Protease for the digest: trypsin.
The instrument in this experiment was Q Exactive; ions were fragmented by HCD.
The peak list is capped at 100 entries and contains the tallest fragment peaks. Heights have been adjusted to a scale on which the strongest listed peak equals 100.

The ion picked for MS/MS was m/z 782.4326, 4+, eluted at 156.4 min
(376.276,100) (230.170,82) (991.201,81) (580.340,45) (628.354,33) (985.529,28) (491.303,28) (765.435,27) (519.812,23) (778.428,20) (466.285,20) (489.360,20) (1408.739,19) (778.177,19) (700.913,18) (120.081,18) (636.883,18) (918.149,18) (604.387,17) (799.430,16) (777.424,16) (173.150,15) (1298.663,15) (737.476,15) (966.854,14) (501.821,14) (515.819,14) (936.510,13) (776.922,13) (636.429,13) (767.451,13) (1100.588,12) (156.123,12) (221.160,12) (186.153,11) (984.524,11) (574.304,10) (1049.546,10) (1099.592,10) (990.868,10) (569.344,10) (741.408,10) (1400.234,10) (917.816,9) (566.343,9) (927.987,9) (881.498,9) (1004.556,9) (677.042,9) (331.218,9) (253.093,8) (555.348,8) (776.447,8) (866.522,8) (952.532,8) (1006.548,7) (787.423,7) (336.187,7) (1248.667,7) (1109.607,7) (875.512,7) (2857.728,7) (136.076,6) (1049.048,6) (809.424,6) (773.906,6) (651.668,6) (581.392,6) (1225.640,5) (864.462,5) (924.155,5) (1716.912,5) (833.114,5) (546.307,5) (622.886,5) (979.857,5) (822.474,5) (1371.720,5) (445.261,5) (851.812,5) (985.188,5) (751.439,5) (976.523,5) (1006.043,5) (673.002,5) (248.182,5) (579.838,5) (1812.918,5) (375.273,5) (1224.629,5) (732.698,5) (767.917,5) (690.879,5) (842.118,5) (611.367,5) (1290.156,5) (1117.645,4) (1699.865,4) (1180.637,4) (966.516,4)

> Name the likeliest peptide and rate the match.
[TMT6plex]-TNEK[TMT6plex]VELQELNDRFANYIDK[TMT6plex] (0.99)

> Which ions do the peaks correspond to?
- 120.081: Imm-F
- 136.076: Imm-Y
- 230.170: whole tag
- 331.218: b(1)+
- 376.276: y(1)+
- 445.261: b(2)+
- 466.285: b(4)++
- 491.303: y(2)+
- 515.819: b(5)++
- 546.307: a(3)+
- 574.304: b(3)+
- 580.340: b(6)++
- 604.387: y(3)+
- 628.354: y(8)++
- 636.883: b(7)++
- 700.913: b(8)++
- 765.435: b(9)++
- 767.451: y(4)+
- 778.177: precursor-NH3++++
- 778.428: precursor-NH3++++ M+1
- 787.423: b(16)+++
- 799.430: y(11)++
- 851.812: y(17)+++
- 864.462: y(5)-NH3+
- 881.498: y(5)+
- 917.816: b(19)+++
- 918.149: b(19)+++ M+1
- 927.987: y(13)++
- 936.510: b(12)++
- 952.532: y(6)+
- 984.524: y(14)++
- 1006.043: b(13)-NH3++
- 1006.548: b(13)-NH3++ M+1
- 1049.048: y(15)++
- 1049.546: y(15)++ M+1
- 1099.592: y(7)+
- 1100.588: y(7)+ M+1
- 1180.637: b(16)++

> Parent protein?
Vimentin (VIM, P08670), residues 101 to 120.

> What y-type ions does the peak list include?
y1, y2, y3, y4, y5, y6, y7, y8, y11, y13, y14, y15 and y17.

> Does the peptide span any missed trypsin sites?
2, located after K4 and R13.

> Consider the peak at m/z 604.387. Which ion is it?
The signal at m/z 604.387 is annotated y(3)+: the last 3 residues (IDK), charge 1+.